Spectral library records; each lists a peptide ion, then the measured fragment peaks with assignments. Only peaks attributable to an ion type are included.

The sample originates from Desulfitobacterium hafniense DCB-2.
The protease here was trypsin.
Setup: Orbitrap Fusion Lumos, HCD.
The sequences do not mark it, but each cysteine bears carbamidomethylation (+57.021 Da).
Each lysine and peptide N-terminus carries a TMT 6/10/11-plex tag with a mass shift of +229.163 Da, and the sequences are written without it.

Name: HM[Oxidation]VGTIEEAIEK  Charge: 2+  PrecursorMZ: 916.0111
Mz 110.072 Int 0.08 <immonium H>
Mz 230.171 Int 1.00 <tag ion>
Mz 339.236 Int 0.54 <a_1>
Mz 367.231 Int 0.32 <b_1>
Mz 376.278 Int 0.33 <y_1>
Mz 450.269 Int 0.23 <b_2-64>
Mz 505.321 Int 0.18 <y_2>
Mz 514.267 Int 0.11 <b_2>
Mz 618.404 Int 0.08 <y_3>
Mz 689.443 Int 0.09 <y_4>
Mz 707.409 Int 0.06 <b_5-64>
Mz 818.486 Int 0.10 <y_5>
Mz 947.526 Int 0.07 <y_6>
Mz 1060.611 Int 0.08 <y_7>
Mz 1078.577 Int 0.08 <b_8-64>
Mz 1149.617 Int 0.08 <b_9-64>
Mz 1150.621 Int 0.09 <b_9-64 isotope>
Mz 1218.681 Int 0.11 <y_9>
Mz 1317.755 Int 0.10 <y_10>
Mz 1318.757 Int 0.12 <y_10 isotope>
Mz 1400.789 Int 0.09 <y_11-64>
Certainty: very high, 99%